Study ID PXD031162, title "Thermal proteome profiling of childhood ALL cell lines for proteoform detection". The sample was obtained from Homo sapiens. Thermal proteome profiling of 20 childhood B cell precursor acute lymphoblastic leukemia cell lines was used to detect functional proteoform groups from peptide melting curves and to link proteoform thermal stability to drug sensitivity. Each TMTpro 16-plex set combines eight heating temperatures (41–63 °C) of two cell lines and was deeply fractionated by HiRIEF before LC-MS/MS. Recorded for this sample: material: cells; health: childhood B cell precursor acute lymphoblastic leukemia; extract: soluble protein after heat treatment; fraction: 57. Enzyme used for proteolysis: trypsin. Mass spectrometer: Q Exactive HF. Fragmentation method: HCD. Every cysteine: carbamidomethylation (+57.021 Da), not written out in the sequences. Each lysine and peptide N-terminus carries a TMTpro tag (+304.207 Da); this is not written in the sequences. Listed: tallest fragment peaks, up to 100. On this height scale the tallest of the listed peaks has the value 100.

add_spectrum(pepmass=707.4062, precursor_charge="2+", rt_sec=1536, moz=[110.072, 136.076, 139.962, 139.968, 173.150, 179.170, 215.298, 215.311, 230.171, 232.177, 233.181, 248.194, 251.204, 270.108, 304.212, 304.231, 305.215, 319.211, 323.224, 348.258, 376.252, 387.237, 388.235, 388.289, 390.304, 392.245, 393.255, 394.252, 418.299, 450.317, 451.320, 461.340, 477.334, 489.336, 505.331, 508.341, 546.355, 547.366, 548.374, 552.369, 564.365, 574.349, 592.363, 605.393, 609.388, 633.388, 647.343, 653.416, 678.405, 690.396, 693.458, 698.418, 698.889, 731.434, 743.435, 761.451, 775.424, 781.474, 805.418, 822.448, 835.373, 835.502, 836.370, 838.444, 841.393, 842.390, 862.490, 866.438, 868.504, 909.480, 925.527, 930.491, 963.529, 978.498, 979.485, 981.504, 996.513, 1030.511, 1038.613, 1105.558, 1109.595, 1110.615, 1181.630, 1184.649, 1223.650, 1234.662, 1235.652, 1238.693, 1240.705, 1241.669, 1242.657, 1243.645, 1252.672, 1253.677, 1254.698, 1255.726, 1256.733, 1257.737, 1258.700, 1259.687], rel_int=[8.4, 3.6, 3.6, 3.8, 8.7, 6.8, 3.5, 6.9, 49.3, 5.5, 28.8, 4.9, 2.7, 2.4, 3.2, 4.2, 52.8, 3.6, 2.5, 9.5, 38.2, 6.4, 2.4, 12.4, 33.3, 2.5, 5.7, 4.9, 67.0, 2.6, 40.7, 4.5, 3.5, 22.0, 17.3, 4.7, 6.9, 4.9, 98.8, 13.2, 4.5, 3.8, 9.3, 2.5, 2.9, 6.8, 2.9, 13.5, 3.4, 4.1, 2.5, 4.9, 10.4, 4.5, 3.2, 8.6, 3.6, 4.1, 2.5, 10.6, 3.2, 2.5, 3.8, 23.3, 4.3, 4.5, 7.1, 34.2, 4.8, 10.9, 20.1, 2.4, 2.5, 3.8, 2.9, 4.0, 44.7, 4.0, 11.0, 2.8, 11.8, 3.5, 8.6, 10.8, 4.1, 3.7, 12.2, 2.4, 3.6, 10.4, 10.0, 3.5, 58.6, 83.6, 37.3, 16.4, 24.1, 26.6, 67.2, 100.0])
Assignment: ISSNCPK - high, 85%; else none of these - very low, 15%
Mods: only the fixed ones
Theoretical neutral mass: 1412.7943 Da
Precursor mass error: +2.5 ppm
Share of listed intensity explained: 34%
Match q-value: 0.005
Interpreted peaks: y1 (451.320) | y2 (548.374) | y4 (822.448) | y5 (909.480) | y6 (996.513) | b1 (418.299) | b2 (505.331) | b3 (592.363) | b5 (866.438) | y3-H2O (690.396) | y4-NH3 (805.418) | y6-H2O (978.498) | y6-NH3 (979.485) | b3-H2O (574.349) | a1 (390.304) | a2 (477.334) | a3 (564.365) | a5 (838.444) | p-NH3²⁺ (698.889) | tag ion (305.215)